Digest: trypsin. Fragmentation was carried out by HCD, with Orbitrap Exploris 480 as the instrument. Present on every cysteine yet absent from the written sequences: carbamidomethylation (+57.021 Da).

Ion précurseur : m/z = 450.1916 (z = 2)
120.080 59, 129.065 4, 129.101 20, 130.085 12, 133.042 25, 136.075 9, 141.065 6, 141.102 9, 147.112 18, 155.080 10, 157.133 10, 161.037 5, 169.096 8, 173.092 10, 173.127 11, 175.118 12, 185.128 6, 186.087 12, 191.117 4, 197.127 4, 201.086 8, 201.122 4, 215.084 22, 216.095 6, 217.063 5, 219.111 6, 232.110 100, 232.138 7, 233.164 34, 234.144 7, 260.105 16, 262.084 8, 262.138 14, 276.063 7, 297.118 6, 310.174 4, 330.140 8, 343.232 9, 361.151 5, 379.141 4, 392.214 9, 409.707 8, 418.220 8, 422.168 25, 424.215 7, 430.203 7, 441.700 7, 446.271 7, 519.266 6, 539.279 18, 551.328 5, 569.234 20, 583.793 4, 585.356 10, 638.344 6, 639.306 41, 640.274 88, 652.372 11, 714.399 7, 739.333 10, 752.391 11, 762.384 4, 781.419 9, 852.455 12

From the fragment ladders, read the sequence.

The precursor appears at m/z 450.1916 with charge 2+; its neutral mass is 898.369 Da.

Take water plus a proton (19.018) as the start and read the y series from the C-terminus:
y1 147.112: +128.094 = K
y2 262.138: +115.026 = D
y3 422.168: +160.030 = C(+57.02)
y4 569.234: +147.066 = F
y5 640.274: +71.040 = A
y6 739.333: +99.059 = V
Step from the final y ion to the whole peptide (MH+): 160.04 = C(+57.02)

The peptide in the match is CVAFCDK, at 898.368 Da by calculation.

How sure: 99%
Ions assigned:
120.08,immonium F
129.10,y1-H2O
130.09,y1-NH3
133.04,a1
147.11,y1
191.12,AF-CO internal
219.11,AF internal
232.11,a2
260.11,b2
262.14,y2
276.06,CD internal
379.14,AFC internal
422.17,y3
569.23,y4
640.27,y5
739.33,y6